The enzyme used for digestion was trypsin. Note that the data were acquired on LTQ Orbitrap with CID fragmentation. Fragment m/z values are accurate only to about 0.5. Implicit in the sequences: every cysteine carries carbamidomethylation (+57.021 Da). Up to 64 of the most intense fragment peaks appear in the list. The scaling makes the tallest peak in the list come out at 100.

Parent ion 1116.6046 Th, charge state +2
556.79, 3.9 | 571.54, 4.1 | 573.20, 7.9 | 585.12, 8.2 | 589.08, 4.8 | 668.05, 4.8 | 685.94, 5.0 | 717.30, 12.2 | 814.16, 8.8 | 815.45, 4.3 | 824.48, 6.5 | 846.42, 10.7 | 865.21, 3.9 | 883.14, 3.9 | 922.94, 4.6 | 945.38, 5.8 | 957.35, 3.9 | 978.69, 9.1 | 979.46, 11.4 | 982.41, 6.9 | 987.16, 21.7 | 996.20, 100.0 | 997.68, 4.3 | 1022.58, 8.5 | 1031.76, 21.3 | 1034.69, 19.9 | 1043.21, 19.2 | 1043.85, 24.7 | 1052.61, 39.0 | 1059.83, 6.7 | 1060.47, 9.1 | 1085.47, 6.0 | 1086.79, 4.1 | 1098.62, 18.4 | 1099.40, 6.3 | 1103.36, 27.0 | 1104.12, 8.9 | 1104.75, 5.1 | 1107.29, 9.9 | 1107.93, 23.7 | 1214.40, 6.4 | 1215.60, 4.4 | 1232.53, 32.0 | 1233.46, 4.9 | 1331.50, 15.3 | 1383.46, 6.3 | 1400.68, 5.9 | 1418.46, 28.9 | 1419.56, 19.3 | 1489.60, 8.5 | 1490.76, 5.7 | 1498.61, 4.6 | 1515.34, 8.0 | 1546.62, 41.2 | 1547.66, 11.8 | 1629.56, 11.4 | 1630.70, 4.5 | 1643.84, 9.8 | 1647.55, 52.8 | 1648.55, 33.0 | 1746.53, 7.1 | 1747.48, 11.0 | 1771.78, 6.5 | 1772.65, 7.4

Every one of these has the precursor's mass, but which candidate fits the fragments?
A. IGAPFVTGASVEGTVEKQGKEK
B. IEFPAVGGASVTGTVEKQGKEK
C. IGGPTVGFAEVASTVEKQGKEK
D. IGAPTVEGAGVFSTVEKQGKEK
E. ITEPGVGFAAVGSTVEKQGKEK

Final answer: A, IGAPFVTGASVEGTVEKQGKEK. The number of matched b and y ions is 24 for A, 11 for B, 12 for C, 14 for D and 11 for E.

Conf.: 99%
Peak annotations: 996.20 is y(19)^2+, 1647.55 is y(16), 1546.62 is y(15), 1648.55 is y(16) 13C, 1232.53 is y(11), 1418.46 is y(13), 1103.36 is y(10), 1031.76 is y(20)^2+, 1419.56 is y(13) 13C, 1331.50 is y(12), 717.30 is y(6), 1547.66 is y(15) 13C, 1629.56 is y(16)-H2O, 846.42 is y(7), 1107.29 is precursor-H2O^2+, 1643.84 is b(17), 814.16 is b(9), 1489.60 is y(14), 1022.58 is y(20)-H2O^2+, 585.12 is b(6), 1772.65 is b(18) 13C, 982.41 is b(11)-H2O, 1059.83 is y(21)^2+, 1771.78 is b(18), 824.48 is y(16)^2+, 1214.40 is y(11)-H2O, 1085.47 is y(10)-H2O, 1400.68 is y(13)-H2O, 945.38 is y(8), 1490.76 is y(14) 13C, 1233.46 is y(11) 13C, 589.08 is y(5), 668.05 is b(7)-H2O, 883.14 is b(10)-H2O